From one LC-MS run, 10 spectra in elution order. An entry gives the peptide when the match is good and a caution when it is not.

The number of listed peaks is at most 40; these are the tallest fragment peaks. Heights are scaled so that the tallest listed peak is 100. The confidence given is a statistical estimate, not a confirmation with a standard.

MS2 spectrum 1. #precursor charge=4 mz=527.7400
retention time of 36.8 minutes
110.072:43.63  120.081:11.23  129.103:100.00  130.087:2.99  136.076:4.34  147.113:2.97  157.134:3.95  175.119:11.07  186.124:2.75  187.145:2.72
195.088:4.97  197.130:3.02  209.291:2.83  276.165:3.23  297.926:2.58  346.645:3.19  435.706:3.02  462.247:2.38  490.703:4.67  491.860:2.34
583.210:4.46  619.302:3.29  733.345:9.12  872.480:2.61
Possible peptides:
  HGPMC[Carbamidomethyl]HLM[Oxidation]VASHNEESVR via the M+1 peak	85%
  HGPM[Oxidation]C[Carbamidomethyl]HLMVASHNEESVR via the M+1 peak	5%
Positional isomers that this scan does not fully resolve.
Modifications: carbamidomethylation on C5 and oxidation on M8 | Elemental formula: C85H135N29O28S3 | Protein's organism: Homo sapiens | Precursor neutral mass: 2106.931 Da (M+1 peak) | Stretches of unproven order: H1-G2, P3-C5, H6-M8, V9-S11, E14-V17
Annotation, taking the likeliest candidate:
- 110.072: immonium H
- 175.119: y1+
- 195.088: b2+
- 435.706: y7++
- 490.703: b8++
- 583.210: b5+
- 619.302: y5+
- 733.345: y6+

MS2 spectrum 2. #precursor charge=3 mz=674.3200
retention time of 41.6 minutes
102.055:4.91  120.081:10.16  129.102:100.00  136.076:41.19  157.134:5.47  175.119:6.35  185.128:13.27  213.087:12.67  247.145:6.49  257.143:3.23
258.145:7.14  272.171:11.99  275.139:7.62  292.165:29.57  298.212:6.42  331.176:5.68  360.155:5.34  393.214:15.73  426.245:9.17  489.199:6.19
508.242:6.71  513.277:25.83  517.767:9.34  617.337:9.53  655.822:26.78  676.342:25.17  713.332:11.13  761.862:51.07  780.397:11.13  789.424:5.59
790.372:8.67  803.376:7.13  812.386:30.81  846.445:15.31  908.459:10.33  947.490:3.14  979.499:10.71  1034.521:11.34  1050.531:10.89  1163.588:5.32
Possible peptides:
  GM[Oxidation]PMTEEQRRQFSPGPR via the M+1 peak	35%
  VNLTSMSGFLLM[Oxidation]GFSDER via the M+1 peak	30%
The evidence is split between these peptides.
Precursor neutral mass: 2019.938 Da (M+1 peak)
Annotation, taking the likeliest candidate:
- 102.055: immonium E
- 120.081: immonium F
- 175.119: y1+
- 257.143: y5++
- 272.171: y2+
- 426.245: y4+
- 513.277: y5+
- 908.459: y15++

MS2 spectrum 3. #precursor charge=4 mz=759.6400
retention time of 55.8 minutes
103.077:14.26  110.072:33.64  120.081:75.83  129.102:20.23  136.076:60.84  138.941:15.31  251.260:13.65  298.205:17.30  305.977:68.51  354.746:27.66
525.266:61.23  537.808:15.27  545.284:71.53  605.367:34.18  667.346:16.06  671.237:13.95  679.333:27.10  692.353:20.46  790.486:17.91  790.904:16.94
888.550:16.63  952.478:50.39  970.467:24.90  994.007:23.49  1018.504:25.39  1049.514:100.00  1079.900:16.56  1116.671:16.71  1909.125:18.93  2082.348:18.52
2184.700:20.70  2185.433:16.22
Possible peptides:
  RKPQIIC[Carbamidomethyl]YPETGHYIEPPYFPLC[Carbamidomethyl]R via the M+1 peak	35%
Precursor neutral mass: 3034.531 Da (M+1 peak)
Annotation:
- 110.072: immonium H
- 120.081: immonium F
- 136.076: immonium Y
- 525.266: y8++
- 545.284: y4+
- 692.353: y5+
- 790.904: b13++
- 952.478: y7+
- 1049.514: y8+

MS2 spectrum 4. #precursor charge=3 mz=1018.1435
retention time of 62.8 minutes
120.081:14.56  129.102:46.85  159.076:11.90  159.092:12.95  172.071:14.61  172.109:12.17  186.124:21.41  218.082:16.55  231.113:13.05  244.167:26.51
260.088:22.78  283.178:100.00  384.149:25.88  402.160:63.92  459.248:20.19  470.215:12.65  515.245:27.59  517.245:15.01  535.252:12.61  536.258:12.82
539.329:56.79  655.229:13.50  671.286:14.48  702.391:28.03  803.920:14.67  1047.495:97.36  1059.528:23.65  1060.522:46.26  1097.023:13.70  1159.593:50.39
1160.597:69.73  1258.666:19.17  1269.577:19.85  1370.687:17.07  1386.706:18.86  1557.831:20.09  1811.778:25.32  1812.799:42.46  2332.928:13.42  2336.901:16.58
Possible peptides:
  SGDAAIVDMVPGKPMC[Carbamidomethyl]VESFSD[Carbamidomethyl]YPPLGR	15%
  SGDAAIVDMVPGKPMC[Carbamidomethyl]VE[Carbamidomethyl]SFSDYPPLGR	10%
  SGDAAIVDMVPGKPM[Carbamidomethyl]C[Carbamidomethyl]VESFSDYPPLGR	10%
Positional isomers that this scan does not fully resolve.
Precursor neutral mass: 3051.409 Da
Annotation, taking the likeliest candidate:
- 120.081: immonium F
- 260.088: b3+
- 283.178: internal PGK
- 384.149: b5-H2O+
- 402.160: b5+
- 515.245: b6+
- 539.329: y5+
- 702.391: y6+
- 1047.495: y18++
- 1097.023: y19++
- 1269.577: y22++
- 1811.778: y15+

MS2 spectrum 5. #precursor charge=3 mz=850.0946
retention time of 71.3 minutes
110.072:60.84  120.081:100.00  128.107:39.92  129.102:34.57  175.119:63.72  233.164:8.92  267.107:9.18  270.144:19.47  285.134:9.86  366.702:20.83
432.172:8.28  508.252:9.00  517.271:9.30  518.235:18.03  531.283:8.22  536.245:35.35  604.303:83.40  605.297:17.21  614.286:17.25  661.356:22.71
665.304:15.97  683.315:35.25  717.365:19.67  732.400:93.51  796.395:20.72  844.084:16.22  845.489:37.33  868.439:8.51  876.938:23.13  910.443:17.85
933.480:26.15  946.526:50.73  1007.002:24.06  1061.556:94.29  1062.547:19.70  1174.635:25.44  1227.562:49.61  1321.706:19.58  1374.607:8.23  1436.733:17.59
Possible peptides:
  [Acetyl]-LNEHFLNTTDFLDTIKSNLDR	85%
Modifications: acetylation on the N-terminus | Elemental formula: C112H174N30O38 | Protein's organism: Homo sapiens | Precursor neutral mass: 2547.262 Da | Stretches of unproven order: L1-N2, N18-D20
Annotation:
- 110.072: immonium H
- 120.081: immonium F
- 128.107: a1+
- 175.119: y1+
- 267.107: internal EH
- 270.144: b2+
- 285.134: internal HF
- 366.702: y6++
- 432.172: internal NTTD
- 508.252: a4+
- 517.271: y4+
- 518.235: b4-H2O+
- 531.283: y9++
- 536.245: b4+
- 604.303: y5+
- 614.286: b10++
- 661.356: y11++
- 665.304: b5-H2O+
- 683.315: b5+
- 717.365: y18+++
- 732.400: y6+
- 796.395: b6+
- 844.084: precursor-H2O+++
- 845.489: y7+
- 876.938: y15++
- 910.443: b7+
- 933.480: y16++
- 946.526: y8+
- 1061.556: y9+
- 1174.635: y10+
- 1227.562: b10+
- 1321.706: y11+
- 1436.733: y12+

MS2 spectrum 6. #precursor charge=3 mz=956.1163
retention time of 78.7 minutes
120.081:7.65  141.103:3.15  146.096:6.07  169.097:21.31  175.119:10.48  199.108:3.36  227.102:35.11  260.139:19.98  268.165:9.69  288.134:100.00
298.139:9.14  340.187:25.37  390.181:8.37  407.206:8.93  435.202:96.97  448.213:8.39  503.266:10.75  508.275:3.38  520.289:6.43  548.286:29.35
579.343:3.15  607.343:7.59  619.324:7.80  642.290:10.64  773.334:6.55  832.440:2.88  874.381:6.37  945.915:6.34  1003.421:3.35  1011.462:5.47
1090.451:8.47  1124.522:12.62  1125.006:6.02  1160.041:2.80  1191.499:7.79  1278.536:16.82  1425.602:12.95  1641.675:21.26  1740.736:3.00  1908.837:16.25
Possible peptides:
  [Delta:H(2)C(2)]-FNFLAPELPAVSEFSTSETMGHSADR	90%
Modifications: an acetaldehyde adduct on the N-terminus | Protein's organism: Homo sapiens | Precursor neutral mass: 2865.327 Da | Stretches of unproven order: F1-N2, P6-E7, P9-A10, S12-E13, G21-H22, S23-D25
Annotation:
- 120.081: immonium F
- 141.103: internal AP-CO
- 146.096: a1+
- 169.097: internal AP
- 175.119: y1+
- 199.108: internal PE-CO
- 227.102: internal PE
- 260.139: a2+
- 268.165: internal PAV
- 288.134: b2+
- 298.139: internal APE
- 340.187: internal PEL
- 407.206: a3+
- 435.202: b3+
- 448.213: y4+
- 508.275: internal PELPA
- 520.289: a4+
- 548.286: b4+
- 607.343: internal PELPAV
- 619.324: b5+
- 642.290: y6+
- 773.334: y7+
- 874.381: y8+
- 945.915: y18-H2O++
- 1003.421: y9+
- 1011.462: y19++
- 1090.451: y10+
- 1124.522: y21++
- 1160.041: y22++
- 1191.499: y11+
- 1278.536: y12+
- 1425.602: y13+
- 1641.675: y15+
- 1740.736: y16+
- 1908.837: y18+

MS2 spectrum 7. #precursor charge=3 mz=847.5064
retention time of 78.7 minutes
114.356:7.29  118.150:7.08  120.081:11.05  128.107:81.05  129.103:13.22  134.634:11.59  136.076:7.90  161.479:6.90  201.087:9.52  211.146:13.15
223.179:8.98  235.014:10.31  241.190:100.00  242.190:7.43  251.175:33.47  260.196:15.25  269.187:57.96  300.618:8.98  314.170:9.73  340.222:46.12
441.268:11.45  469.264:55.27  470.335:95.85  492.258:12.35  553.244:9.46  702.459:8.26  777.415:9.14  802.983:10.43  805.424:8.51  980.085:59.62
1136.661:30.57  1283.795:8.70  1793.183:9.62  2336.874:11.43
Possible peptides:
  [Acetyl]-LLAELPASVHALTGVDLSKIPLIK	35%
Precursor neutral mass: 2539.497 Da
Annotation:
- 128.107: a1+
- 129.103: y1-H2O+
- 201.087: internal AE
- 211.146: internal LP
- 241.190: a2+
- 251.175: b2-H2O+
- 260.196: y2+
- 269.187: b2+
- 314.170: internal LAE
- 340.222: b3+
- 441.268: a4+
- 469.264: b4+
- 470.335: y4+
- 492.258: internal PASVH
- 802.983: y15++
- 980.085: y19++
- 1136.661: y22++
- 1283.795: y12+

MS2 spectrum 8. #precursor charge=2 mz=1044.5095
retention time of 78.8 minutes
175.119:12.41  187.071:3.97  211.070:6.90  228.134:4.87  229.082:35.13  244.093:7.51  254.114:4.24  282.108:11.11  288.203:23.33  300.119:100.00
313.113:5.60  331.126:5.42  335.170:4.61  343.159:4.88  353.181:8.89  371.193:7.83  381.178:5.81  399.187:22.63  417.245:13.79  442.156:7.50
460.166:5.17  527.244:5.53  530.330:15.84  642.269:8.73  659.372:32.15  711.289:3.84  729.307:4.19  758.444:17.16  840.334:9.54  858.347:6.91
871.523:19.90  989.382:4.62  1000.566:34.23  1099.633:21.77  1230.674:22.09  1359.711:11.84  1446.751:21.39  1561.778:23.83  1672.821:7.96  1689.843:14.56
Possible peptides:
  [Acetyl]-ADAVQDSEMVELVELEIR	85%
Modifications: acetylation on the N-terminus | Elemental formula: C88H146N22O34S | Protein's organism: Homo sapiens | Precursor neutral mass: 2087.004 Da | Stretches of unproven order: A1-D2
Annotation:
- 175.119: y1+
- 187.071: internal DA
- 211.070: b2-H2O+
- 228.134: internal VQ
- 229.082: b2+
- 244.093: internal QD
- 282.108: b3-H2O+
- 288.203: y2+
- 300.119: b3+
- 313.113: internal QDS-H2O
- 331.126: internal QDS
- 343.159: internal VQD
- 371.193: a4+
- 381.178: b4-H2O+
- 399.187: b4+
- 417.245: y3+
- 460.166: internal QDSE
- 527.244: b5+
- 530.330: y4+
- 642.269: b6+
- 659.372: y5+
- 711.289: b7-H2O+
- 729.307: b7+
- 758.444: y6+
- 840.334: b8-H2O+
- 858.347: b8+
- 871.523: y7+
- 989.382: b9+
- 1000.566: y8+
- 1099.633: y9+
- 1230.674: y10+
- 1359.711: y11+
- 1446.751: y12+
- 1561.778: y13+
- 1672.821: y14-NH3+
- 1689.843: y14+

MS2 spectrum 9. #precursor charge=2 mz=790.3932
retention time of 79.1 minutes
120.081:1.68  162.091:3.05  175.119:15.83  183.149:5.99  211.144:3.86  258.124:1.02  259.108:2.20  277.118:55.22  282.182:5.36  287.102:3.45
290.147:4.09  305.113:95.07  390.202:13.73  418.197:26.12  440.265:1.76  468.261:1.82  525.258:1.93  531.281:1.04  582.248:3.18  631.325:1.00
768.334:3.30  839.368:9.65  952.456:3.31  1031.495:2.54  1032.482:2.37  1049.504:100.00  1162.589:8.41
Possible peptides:
  [Acetyl]-DFLIPIAWYEDR	80%
Precursor neutral mass: 1578.772 Da
Annotation:
- 120.081: immonium F
- 175.119: y1+
- 183.149: internal IP-CO
- 211.144: internal IP
- 258.124: internal AW
- 277.118: a2+
- 282.182: internal PIA
- 287.102: b2-H2O+
- 290.147: y2+
- 305.113: b2+
- 390.202: a3+
- 418.197: b3+
- 468.261: internal PIAW
- 525.258: y8++
- 531.281: b4+
- 582.248: y4+
- 631.325: internal PIAWY
- 768.334: y5+
- 839.368: y6+
- 952.456: y7+
- 1031.495: y8-H2O+
- 1032.482: y8-NH3+
- 1049.504: y8+
- 1162.589: y9+

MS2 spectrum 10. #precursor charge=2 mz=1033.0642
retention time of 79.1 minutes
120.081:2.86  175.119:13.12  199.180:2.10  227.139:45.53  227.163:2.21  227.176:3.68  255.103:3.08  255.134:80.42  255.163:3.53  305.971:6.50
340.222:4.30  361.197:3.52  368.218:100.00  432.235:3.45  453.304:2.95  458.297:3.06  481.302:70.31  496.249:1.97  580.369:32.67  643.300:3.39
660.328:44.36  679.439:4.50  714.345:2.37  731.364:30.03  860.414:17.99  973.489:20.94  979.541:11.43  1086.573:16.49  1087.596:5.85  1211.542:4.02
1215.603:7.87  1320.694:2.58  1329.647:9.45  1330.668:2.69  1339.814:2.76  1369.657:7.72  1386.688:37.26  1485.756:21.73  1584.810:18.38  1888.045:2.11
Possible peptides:
  [Delta:H(2)C(2)]-DILIVVGNEIIEAPMAWR	85%
Modifications: an acetaldehyde adduct on the N-terminus | Protein's organism: Homo sapiens | Precursor neutral mass: 2064.114 Da | Stretches of unproven order: D1-I2, P14-M15
Annotation:
- 175.119: y1+
- 199.180: internal IL-CO
- 227.139: a2+
- 227.176: internal IL
- 255.134: b2+
- 340.222: a3+
- 361.197: y2+
- 368.218: b3+
- 432.235: y3+
- 453.304: a4+
- 481.302: b4+
- 580.369: b5+
- 643.300: y5-NH3+
- 660.328: y5+
- 679.439: b6+
- 714.345: y6-NH3+
- 731.364: y6+
- 860.414: y7+
- 973.489: y8+
- 979.541: b9+
- 1086.573: y9+
- 1215.603: y10+
- 1329.647: y11+
- 1369.657: y12-NH3+
- 1386.688: y12+
- 1485.756: y13+
- 1584.810: y14+

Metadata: The sample derives from Homo sapiens. Sample conditions: run type: fraction series; material: kidney cortex biopsy, pooled; fraction: gel slice 14. Protein digestion was performed with trypsin. For these measurements the instrument was Q Exactive HF.